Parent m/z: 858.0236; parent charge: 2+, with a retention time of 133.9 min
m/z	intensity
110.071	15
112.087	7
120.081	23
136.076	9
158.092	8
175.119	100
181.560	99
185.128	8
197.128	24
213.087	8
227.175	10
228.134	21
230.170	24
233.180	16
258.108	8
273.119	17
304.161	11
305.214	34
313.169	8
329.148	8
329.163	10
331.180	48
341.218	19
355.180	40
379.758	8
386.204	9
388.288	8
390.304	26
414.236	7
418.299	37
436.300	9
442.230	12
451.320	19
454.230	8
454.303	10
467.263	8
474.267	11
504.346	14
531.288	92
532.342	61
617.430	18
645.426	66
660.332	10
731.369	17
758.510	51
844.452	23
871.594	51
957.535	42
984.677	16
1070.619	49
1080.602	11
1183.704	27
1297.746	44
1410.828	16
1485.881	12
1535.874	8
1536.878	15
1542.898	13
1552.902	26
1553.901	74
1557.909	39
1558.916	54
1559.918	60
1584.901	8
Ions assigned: 175.12 y1; 474.27 y4; 531.29 y5; 660.33 y6; 731.37 y7; 844.45 y8; 957.54 y9; 1070.62 y10; 1183.70 y11; 1297.75 y12; 418.30 b1; 532.34 b2; 645.43 b3; 758.51 b4; 871.59 b5; 984.68 b6; 158.09 y1-17; 273.12 y2-17; 386.20 y3-17; 390.30 a1; 504.35 a2; 617.43 a3; 185.13 int. IA; 227.18 int. II; 228.13 int. NI; 258.11 int. AEG; 329.15 int. AEGA; 341.22 int. NII; 454.30 int. NIII; 112.09 Imm-R-17; 305.21 cleaved tag
First choice: [TMTpro]-LNIIIIAEGAIDR 0.99
Modifications: a TMTpro tag on the N-terminus
Elemental formula: C71[13C]7H136N18[15N]2O22
Monoisotopic mass: 1714.0314 Da
Source protein: ATP-dependent 6-phosphofructokinase, liver type (PFKL, P17858)
Position in protein: 257-269
Taxon: Homo sapiens
Neutral mass: 1714.033 Da
Order not fixed by the main ion series: A10-D12

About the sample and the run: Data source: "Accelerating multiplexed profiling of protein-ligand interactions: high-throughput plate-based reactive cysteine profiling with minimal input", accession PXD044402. Sample source (organism): Homo sapiens. Experimental condition: strain: HEK293T; material: cell lysate; extract: DBIA-labelled cysteine peptides, streptavidin enrichment. The protein sample was treated with trypsin for digestion. Instrument: Orbitrap Eclipse, HCD.